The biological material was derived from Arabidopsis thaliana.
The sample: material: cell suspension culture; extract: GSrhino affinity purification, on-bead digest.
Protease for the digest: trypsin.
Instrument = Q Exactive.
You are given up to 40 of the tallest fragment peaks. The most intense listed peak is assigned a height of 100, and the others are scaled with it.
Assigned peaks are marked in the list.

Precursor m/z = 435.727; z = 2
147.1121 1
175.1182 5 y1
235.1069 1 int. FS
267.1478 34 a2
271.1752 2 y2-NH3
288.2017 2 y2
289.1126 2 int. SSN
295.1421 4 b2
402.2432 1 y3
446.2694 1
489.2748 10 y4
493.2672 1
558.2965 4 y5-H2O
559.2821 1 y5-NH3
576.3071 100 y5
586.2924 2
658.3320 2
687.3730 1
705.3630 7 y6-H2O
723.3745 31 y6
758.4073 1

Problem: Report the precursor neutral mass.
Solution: 869.439 Da, where the mass equals 2 times (m/z − 1.00728).

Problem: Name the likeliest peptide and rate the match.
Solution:
1. FFSSNIR 0.99

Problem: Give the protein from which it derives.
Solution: La-related protein 1A (LARP1A, Q940X9), residues 593 to 599; the same sequence is also encoded elsewhere (other genes: 4).

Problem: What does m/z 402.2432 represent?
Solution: Peak m/z 402.2432 -> y3: the last 3 residues (NIR), charge 1+.

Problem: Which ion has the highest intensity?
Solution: What appears at m/z 576.3071 is y5, namely the last 5 residues (SSNIR), charge 1+.

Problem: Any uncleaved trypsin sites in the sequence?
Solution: No missed sites.